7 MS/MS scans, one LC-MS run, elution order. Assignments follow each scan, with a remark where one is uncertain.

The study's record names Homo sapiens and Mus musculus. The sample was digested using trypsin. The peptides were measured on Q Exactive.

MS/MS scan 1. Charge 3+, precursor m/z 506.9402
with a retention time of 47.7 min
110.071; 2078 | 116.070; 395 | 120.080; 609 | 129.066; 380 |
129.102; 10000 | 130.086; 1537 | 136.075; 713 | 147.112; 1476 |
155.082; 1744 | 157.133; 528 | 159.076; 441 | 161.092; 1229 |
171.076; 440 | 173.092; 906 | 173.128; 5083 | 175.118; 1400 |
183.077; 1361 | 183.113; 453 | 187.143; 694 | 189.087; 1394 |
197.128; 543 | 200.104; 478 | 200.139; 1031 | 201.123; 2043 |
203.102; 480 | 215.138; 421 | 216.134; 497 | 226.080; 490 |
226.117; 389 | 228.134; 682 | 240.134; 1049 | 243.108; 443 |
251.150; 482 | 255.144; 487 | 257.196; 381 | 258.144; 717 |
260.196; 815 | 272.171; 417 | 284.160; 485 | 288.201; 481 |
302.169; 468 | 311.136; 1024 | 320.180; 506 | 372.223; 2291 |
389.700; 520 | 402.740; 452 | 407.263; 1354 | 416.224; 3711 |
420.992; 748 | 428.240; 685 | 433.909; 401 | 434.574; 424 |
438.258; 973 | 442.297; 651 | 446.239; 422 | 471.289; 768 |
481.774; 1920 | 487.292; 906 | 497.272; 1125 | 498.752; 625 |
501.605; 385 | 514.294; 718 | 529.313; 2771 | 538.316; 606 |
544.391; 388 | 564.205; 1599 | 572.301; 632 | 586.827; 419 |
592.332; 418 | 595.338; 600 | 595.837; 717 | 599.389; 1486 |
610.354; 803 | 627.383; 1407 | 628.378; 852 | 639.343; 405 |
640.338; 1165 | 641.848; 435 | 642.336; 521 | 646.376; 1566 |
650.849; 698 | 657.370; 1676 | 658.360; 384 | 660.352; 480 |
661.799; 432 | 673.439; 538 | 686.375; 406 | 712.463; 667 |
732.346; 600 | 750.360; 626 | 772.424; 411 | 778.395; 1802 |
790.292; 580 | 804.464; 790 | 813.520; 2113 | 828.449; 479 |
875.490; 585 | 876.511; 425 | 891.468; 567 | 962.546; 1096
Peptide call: EAQNLSAMEIRKK as its M+1 isotope
P(correct): 85%
Close rivals: EAQN[Deamidated]LSAMEIRKK, 5%
Mods: none; Formula: C63H112N20O21S; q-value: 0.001; Protein match: Isoleucine--tRNA ligase, mitochondrial (IARS2, Q9NSE4)
Peaks accounted for for the first candidate: {"147.112": "y(1)", "544.391": "y(4)", "673.439": "y(5)", "402.740": "y(6)^2", "438.258": "y(7)^2", "962.546": "y(8)", "481.774": "y(8)^2", "538.316": "y(9)^2", "595.338": "y(10)^2", "129.102": "y(1)-18", "130.086": "y(1)-17", "257.196": "y(2)-18", "529.313": "y(9)-18^2", "586.827": "y(10)-17^2", "650.849": "y(11)-17^2", "686.375": "y(12)-17^2", "183.077": "b(2)-18", "311.136": "b(3)-18", "173.092": "a(2)", "595.837": "y(10)^2 M+1"}

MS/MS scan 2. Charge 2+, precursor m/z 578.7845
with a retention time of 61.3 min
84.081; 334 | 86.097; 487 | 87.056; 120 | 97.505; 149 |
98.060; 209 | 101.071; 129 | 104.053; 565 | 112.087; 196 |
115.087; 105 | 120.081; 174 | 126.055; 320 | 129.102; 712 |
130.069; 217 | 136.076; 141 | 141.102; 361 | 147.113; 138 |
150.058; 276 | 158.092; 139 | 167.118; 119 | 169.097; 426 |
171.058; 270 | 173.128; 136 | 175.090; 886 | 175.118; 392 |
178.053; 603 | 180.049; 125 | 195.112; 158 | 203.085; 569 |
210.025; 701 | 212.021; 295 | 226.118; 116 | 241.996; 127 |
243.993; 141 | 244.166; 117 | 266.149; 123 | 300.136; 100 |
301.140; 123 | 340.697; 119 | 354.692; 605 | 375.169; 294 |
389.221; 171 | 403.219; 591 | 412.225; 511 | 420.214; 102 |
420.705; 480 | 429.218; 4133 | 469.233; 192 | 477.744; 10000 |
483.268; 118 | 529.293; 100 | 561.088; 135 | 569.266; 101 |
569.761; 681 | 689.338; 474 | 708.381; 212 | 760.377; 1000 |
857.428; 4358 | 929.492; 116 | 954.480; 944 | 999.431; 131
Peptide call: MAPPASRAPQM
P(correct): 99%
Mods: none; Formula: C48H81N15O14S2; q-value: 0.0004
Peaks accounted for: {"150.058": "y(1)", "375.169": "y(3)", "689.338": "y(6)", "760.377": "y(7)", "857.428": "y(8)", "429.218": "y(8)^2", "954.480": "y(9)", "477.744": "y(9)^2", "203.085": "b(2)", "300.136": "b(3)", "420.214": "y(8)-18^2", "420.705": "y(8)-17^2", "469.233": "y(9)-17^2", "175.090": "a(2)", "141.102": "internal AP-28", "167.118": "internal PP-28", "169.097": "internal AP", "195.112": "internal PP", "226.118": "internal PQ", "266.149": "internal APP", "483.268": "internal PASRA", "101.071": "immonium Q", "104.053": "immonium M", "112.087": "immonium R-17"}

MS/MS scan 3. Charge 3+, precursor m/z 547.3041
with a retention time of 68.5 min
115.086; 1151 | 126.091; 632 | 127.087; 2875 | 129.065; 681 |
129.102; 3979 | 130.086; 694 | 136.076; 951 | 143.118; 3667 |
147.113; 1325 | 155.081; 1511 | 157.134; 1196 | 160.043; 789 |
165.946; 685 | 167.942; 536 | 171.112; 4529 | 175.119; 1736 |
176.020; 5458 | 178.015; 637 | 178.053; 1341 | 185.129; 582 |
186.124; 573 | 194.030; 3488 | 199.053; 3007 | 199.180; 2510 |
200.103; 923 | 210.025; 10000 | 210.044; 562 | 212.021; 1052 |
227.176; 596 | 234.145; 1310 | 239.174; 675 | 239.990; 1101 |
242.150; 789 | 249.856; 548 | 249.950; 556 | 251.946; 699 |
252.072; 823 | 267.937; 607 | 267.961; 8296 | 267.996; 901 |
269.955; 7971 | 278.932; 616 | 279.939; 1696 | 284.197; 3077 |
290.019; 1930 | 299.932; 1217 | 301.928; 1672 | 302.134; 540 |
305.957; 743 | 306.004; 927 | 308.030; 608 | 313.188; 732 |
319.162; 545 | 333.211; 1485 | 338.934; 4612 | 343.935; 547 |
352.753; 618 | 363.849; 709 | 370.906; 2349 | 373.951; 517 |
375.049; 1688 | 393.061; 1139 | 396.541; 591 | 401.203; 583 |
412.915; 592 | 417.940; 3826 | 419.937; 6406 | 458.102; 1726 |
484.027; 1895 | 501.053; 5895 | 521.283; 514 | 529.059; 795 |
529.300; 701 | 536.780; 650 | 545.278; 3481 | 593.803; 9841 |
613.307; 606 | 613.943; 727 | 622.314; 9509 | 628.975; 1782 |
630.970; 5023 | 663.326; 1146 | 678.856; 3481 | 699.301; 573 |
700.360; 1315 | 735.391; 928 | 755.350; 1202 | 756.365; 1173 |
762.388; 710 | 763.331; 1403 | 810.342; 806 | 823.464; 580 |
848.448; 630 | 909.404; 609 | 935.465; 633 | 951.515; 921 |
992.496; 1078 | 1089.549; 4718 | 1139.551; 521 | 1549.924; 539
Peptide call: AVILGPPGSGKGTVCQR
P(correct): 99%
Mods: none; Formula: C70H122N22O21S; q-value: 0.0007; Protein match: Adenylate kinase 4, mitochondrial (AK4, P27144)
Peaks accounted for: {"175.119": "y(1)", "663.326": "y(6)", "848.448": "y(8)", "935.465": "y(9)", "992.496": "y(10)", "1089.549": "y(11)", "545.278": "y(11)^2", "593.803": "y(12)^2", "622.314": "y(13)^2", "678.856": "y(14)^2", "735.391": "y(15)^2", "171.112": "b(2)", "284.197": "b(3)", "613.307": "y(13)-18^2", "143.118": "a(2)"}

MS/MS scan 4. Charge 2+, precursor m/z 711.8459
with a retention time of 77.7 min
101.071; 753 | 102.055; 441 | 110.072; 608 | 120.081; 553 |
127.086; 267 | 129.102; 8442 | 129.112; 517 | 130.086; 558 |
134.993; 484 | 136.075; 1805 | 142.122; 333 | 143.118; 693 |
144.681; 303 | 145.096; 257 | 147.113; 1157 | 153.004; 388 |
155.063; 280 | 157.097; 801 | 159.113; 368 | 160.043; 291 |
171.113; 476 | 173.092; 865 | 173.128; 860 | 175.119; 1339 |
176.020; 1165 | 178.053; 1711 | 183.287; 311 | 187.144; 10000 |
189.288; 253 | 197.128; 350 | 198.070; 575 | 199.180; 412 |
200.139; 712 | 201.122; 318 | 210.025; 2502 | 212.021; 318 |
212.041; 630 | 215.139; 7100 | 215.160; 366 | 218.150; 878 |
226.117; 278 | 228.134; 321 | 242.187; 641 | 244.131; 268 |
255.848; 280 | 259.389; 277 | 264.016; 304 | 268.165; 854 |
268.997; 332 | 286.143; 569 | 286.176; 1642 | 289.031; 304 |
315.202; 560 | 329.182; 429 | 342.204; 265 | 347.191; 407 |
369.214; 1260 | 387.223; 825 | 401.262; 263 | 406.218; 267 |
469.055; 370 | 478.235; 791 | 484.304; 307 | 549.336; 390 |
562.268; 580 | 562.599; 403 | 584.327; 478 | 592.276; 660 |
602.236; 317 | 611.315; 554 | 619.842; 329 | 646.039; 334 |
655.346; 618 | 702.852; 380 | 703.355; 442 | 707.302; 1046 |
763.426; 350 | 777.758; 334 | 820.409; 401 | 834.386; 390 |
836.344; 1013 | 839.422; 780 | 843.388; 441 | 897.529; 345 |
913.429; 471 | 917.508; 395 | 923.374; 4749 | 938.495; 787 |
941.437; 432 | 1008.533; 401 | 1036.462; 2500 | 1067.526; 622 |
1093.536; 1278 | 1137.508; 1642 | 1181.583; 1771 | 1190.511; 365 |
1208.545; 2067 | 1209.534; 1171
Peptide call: TLATLSEN[Deamidated]NMEAK
P(correct): 95%
Mods: deamidation on N8; Formula: C58H99N15O24S; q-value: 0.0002; Protein match: Large ribosomal subunit protein mL46 (MRPL46, Q9H2W6)
Peaks accounted for: {"147.113": "y(1)", "218.150": "y(2)", "347.191": "y(3)", "478.235": "y(4)", "592.276": "y(5)", "707.302": "y(6)", "836.344": "y(7)", "923.374": "y(8)", "1036.462": "y(9)", "1137.508": "y(10)", "1208.545": "y(11)", "215.139": "b(2)", "286.176": "b(3)", "387.223": "b(4)", "129.102": "y(1)-18", "130.086": "y(1)-17", "200.139": "y(2)-18", "201.122": "y(2)-17", "329.182": "y(3)-18", "197.128": "b(2)-18", "268.165": "b(3)-18", "369.214": "b(4)-18", "187.144": "a(2)", "145.096": "internal AT-28", "173.092": "internal AT", "102.055": "immonium E"}

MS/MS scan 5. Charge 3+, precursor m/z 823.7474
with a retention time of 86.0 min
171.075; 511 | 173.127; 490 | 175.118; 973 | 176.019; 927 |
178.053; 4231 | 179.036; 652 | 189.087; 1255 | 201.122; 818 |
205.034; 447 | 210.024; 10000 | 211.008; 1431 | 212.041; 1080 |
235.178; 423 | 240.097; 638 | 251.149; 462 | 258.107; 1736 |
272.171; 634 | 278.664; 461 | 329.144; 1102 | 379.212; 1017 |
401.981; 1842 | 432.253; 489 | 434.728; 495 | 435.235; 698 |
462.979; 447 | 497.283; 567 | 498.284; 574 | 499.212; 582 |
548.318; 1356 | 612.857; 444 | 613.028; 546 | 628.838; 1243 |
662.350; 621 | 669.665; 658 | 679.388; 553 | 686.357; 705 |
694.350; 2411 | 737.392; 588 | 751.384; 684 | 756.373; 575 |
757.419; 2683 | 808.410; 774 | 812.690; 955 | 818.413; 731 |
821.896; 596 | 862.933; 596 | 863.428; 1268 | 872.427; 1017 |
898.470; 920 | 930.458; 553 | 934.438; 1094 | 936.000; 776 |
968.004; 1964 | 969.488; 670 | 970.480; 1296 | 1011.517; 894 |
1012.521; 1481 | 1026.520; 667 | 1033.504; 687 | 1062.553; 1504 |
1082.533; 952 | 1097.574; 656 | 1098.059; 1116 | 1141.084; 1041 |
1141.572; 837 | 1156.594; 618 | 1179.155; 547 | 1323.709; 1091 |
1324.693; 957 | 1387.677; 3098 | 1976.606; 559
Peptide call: TSSATSPISHLPGSLM[Oxidation]EPVEKER
P(correct): 90%
Mods: oxidation on M16; Formula: C104H173N29O38S; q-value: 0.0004; Protein match: FAST kinase domain-containing protein 4 (TBRG4, Q969Z0)
Peaks accounted for: {"175.118": "y(1)", "432.253": "y(3)", "757.419": "y(6)", "379.212": "y(6)^2", "1033.504": "y(8)", "1387.677": "y(12)", "694.350": "y(12)^2", "862.933": "y(15)^2", "968.004": "y(17)^2", "1011.517": "y(18)^2", "1097.574": "y(20)^2", "1141.084": "y(21)^2", "189.087": "b(2)", "1082.533": "b(11)", "434.728": "y(7)-18^2", "662.350": "y(12)-64^2", "936.000": "y(17)-64^2", "171.075": "b(2)-18", "258.107": "b(3)-18", "329.144": "b(4)-18", "435.235": "internal PISH", "548.318": "internal PISHL"}

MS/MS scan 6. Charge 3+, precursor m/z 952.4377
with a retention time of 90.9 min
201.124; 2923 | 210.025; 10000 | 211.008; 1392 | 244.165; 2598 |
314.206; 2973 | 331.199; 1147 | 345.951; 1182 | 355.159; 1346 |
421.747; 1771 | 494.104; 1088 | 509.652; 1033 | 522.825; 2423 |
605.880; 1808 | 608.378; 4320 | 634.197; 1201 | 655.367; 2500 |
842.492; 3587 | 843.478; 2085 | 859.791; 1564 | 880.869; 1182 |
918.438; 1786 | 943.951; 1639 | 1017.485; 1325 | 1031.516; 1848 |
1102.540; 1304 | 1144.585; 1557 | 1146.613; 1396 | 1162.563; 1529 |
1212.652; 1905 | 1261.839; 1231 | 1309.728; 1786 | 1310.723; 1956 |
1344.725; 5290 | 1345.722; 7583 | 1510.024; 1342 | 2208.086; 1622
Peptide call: LGSTSSNSSC[Carbamidomethyl]SSTEC[Carbamidomethyl]PGEAIPHPPGLPK as its M+1 isotope
P(correct): 60%
Close rivals: anything else, 40%
Peaks accounted for: {"244.165": "y(2)", "608.378": "y(6)", "842.492": "y(8)", "421.747": "y(8)^2", "1212.652": "y(12)", "1309.728": "y(13)", "655.367": "y(13)^2", "1017.485": "y(19)^2", "355.159": "internal PGEA", "1310.723": "y(13) M+1"}

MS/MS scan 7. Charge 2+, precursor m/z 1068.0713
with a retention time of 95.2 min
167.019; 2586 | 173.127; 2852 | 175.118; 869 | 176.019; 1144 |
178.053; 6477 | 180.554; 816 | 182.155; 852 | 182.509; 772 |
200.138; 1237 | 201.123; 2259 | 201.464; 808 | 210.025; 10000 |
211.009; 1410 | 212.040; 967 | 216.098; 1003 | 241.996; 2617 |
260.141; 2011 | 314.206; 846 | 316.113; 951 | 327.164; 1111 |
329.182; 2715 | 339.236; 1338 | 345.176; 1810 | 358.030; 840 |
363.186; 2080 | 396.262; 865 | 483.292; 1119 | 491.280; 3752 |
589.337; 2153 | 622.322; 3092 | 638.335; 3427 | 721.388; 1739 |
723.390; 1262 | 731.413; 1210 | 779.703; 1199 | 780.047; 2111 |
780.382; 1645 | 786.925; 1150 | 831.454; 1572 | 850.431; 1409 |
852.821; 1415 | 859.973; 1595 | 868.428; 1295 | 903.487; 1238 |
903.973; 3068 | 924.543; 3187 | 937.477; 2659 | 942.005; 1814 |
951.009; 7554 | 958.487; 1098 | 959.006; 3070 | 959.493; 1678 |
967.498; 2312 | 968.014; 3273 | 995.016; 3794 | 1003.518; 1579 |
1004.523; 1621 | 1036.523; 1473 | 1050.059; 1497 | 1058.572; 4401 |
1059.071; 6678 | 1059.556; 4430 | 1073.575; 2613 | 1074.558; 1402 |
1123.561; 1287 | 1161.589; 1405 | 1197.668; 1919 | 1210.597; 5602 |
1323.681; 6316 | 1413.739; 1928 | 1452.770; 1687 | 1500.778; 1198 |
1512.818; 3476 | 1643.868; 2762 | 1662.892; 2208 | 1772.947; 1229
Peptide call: SIQSGPLKISSVSEVMKESK as its M+1 isotope
P(correct): 90%
Mods: none; Formula: C91H160N24O32S; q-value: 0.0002; Protein match: MICOS complex subunit MIC60 (IMMT, Q16891)
Peaks accounted for: {"363.186": "y(3)", "491.280": "y(4)", "622.322": "y(5)", "721.388": "y(6)", "850.431": "y(7)", "937.477": "y(8)", "1036.523": "y(9)", "1123.561": "y(10)", "1210.597": "y(11)", "1323.681": "y(12)", "831.454": "y(15)^2", "859.973": "y(16)^2", "903.487": "y(17)^2", "967.498": "y(18)^2", "201.123": "b(2)", "329.182": "b(3)", "924.543": "b(9)", "1197.668": "b(12)", "1413.739": "b(14)", "1512.818": "b(15)", "1643.868": "b(16)", "951.009": "b(18)^2", "345.176": "y(3)-18", "959.006": "y(18)-17^2", "942.005": "b(18)-18^2", "173.127": "a(2)", "1058.572": "p-18^2", "1059.071": "p-17^2", "216.098": "internal QS", "260.141": "internal MK", "339.236": "internal PLK", "396.262": "internal GPLK"}